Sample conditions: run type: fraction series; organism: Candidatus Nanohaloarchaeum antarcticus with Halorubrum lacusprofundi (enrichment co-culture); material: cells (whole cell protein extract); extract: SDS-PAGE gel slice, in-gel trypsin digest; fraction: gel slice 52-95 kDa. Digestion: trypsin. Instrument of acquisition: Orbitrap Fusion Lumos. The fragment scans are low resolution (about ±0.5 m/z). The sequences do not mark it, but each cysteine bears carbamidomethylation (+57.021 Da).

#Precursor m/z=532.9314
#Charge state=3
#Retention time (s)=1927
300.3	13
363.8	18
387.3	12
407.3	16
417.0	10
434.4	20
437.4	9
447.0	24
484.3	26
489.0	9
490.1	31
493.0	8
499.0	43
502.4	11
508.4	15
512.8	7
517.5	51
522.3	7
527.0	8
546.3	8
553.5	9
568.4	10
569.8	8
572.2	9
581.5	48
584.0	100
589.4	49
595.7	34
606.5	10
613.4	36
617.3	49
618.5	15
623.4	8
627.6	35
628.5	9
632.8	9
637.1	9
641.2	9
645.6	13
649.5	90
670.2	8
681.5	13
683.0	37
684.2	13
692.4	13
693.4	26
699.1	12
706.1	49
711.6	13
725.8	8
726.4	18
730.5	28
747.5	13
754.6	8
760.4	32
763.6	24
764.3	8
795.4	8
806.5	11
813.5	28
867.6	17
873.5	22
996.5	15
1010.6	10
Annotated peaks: 546.3 y4; 617.3 y5 +A; 996.5 y8 +EHI; 499.0 y8²⁺; 584.0 y10²⁺ +GL; 649.5 y11²⁺ +M; 706.1 y12²⁺ +L; 763.6 y13²⁺ +D; 300.3 b3 +ADL; 754.6 y13-H2O²⁺; 517.5 b10-H2O²⁺; 434.4 y7²⁺ or b8²⁺; 730.5 y6 or b7; 867.6 y7 or b8
Interpretation: ADLMGLEHIAENQR - near certain, 99%
Molecular formula: C66H109N21O23S | Calculated monoisotopic mass: 1595.7726 Da | Explained intensity: 38% | Cleavages seen: 7 of 13 | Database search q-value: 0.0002 | Order not shown by the fragments: G5-L6, E7-I9, E11-R14